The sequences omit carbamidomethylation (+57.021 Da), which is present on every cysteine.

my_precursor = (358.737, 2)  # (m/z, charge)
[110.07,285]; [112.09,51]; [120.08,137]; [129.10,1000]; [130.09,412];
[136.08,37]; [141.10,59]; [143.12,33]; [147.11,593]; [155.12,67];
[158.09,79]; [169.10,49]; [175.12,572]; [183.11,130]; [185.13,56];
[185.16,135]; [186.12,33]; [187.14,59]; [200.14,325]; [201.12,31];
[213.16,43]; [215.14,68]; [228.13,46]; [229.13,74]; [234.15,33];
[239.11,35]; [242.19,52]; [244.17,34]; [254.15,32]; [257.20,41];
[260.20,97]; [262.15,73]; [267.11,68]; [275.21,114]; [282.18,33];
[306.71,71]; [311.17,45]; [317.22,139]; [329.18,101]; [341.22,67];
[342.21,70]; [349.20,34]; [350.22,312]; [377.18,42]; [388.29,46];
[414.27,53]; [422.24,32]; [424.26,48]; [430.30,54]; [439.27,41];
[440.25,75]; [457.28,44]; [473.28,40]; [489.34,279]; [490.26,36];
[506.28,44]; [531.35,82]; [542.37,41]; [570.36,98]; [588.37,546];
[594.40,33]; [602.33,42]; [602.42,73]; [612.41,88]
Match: KGTIGLK
Confidence: very high
Modified residues: none
Molecular formula: C32H61N9O9
Calculated monoisotopic mass: 715.4592 Da
Cleavages seen: 6 of 6
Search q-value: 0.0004
Stretches of unproven order: none
Marked peaks:
129.10  y1-H2O
130.09  y1-NH3
147.11  y1
169.10  b2-NH3
186.12  b2
242.19  y2-H2O
260.20  y2
317.22  y3
329.18  int GTIG
350.22  prec-NH3^2
430.30  y4
439.27  b5-H2O
440.25  b5-NH3
457.28  b5
531.35  y5
542.37  a6
570.36  b6
588.37  y6

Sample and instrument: For digestion, trypsin was used. MS/MS on Orbitrap Exploris 480, fragmentation by HCD.